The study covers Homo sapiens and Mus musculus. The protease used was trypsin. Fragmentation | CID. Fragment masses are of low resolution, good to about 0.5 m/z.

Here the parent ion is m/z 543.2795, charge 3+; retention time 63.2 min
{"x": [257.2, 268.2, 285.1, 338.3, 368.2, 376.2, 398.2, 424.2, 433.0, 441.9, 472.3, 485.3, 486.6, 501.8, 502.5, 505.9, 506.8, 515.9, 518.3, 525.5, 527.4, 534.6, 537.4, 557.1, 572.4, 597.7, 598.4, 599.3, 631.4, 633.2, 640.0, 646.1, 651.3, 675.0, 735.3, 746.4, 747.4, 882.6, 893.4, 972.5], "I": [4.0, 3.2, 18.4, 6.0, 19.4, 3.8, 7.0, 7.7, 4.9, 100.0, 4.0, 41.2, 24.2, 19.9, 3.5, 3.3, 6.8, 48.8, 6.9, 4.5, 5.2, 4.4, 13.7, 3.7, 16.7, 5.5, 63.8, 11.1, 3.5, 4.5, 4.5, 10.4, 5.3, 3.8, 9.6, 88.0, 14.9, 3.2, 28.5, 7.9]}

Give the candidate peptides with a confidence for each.
(tmt)-QC(cam)LDFHLFYR
Probability: 99%

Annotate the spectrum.
- y6²⁺, 441.9
- b4, 746.4
- y4, 598.4
- b6²⁺, 515.9
- y3, 485.3
- b5, 893.4
- y5²⁺, 368.2
- b7²⁺, 572.4
- b4 iso1, 747.4
- precursor-H2O³⁺, 537.4
- y4 iso1, 599.3
- b8²⁺, 646.1
- b2, 518.3
- b6-H2O²⁺, 506.8
- y2, 338.3
- b3, 631.4
- y6, 882.6

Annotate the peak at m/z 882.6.
m/z 882.6 is y6: the last 6 residues (FHLFYR), charge 1+.

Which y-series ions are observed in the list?
y2, y3, y4, y5 and y6.

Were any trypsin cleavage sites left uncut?
None present.

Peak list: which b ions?
b2, b3, b4, b5, b6, b7 and b8.